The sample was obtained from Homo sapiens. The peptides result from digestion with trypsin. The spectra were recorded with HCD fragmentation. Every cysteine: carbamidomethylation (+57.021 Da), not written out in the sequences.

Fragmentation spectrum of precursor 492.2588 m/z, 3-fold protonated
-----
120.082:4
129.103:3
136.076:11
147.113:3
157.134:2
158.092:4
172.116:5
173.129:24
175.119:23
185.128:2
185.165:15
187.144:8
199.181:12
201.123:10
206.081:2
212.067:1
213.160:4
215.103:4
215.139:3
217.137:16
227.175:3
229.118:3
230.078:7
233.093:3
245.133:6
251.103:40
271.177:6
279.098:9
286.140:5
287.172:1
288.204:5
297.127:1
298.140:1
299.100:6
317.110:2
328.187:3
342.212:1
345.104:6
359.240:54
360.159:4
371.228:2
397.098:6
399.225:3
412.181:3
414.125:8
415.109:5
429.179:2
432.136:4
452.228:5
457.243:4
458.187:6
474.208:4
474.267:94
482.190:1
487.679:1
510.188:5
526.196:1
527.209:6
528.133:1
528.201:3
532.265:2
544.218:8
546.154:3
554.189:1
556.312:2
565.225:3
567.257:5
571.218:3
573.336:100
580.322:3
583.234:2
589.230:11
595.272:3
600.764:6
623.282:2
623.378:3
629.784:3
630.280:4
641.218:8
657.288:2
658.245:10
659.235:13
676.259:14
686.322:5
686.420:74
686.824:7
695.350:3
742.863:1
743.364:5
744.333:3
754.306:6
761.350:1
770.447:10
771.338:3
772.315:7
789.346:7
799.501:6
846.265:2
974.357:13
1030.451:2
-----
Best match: MLDNDSILVDAIR
Assignment confidence: firm
Mods: none
Chemical formula: C62H107N17O22S
Mass error: +3.3 ppm
Intensity explained: 69%
Cleavages seen: 10 of 12
Taxon: Homo sapiens
Observed mass: 1473.755 Da
Peak labels: 175.119: y1; 288.204: y2; 359.240: y3; 474.267: y4; 573.336: y5; 287.172: y5++; 686.420: y6; 799.501: y7; 245.133: b2; 360.159: b3; 589.230: b5; 676.259: b6; 789.346: b7; 158.092: y1-NH3; 271.177: y2-NH3; 342.212: y3-NH3; 457.243: y4-NH3; 556.312: y5-NH3; 571.218: b5-H2O; 658.245: b6-H2O; 659.235: b6-NH3; 771.338: b7-H2O; 772.315: b7-NH3; 217.137: a2; 761.350: a7; 157.134: AI-CO internal; 173.129: SI-CO internal; 185.128: AI internal; 185.165: LV-CO internal; 199.181: IL-CO internal; 201.123: SI internal; 213.160: LV internal; 215.103: VD internal; 227.175: IL internal; 229.118: LD internal; 230.078: DN internal; 286.140: VDA internal; 299.100: NDS-H2O internal; 317.110: NDS internal; 328.187: LVD internal; 345.104: DND internal; 399.225: LVDA internal; 432.136: DNDS internal; 458.187: LDND internal